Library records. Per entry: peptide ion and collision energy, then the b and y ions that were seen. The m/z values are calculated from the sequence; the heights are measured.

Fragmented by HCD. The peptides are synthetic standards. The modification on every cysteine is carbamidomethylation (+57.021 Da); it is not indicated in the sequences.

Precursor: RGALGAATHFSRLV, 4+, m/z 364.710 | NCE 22
118.086	19	y1
285.167	87	b3
379.719	22	y6++
398.251	21	b4
430.243	14	y7++
455.272	25	b5
465.761	42	y8++
474.303	8	y4
501.280	27	y9++
529.791	100	y10++
621.372	16	y5
758.431	8	y6

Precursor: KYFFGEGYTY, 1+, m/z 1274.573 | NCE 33
182.081	4	y1
283.129	34	y2
292.166	21	b2
439.234	63	b3
446.192	8	y3
586.302	82	b4
632.256	6	y5
643.324	39	b5
689.278	15	y6
772.366	100	b6
829.388	55	b7
836.346	34	y7
983.415	14	y8
992.451	93	b8
1093.499	40	b9

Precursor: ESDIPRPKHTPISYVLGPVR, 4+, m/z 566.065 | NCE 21
175.119	2	y1
186.124	4	y3++
214.634	7	y4++
217.082	2	b2
271.176	20	y5++
320.711	7	y6++
371.240	23	y3
428.262	100	y4
541.346	89	y5
574.305	29	b15+++
612.000	14	b16+++
631.007	6	b17+++
640.414	12	y6
663.358	4	b18+++
682.393	4	y18+++
686.373	4	b12++
729.889	5	b13++
811.420	39	b14++
860.954	50	b15++
917.497	4	b16++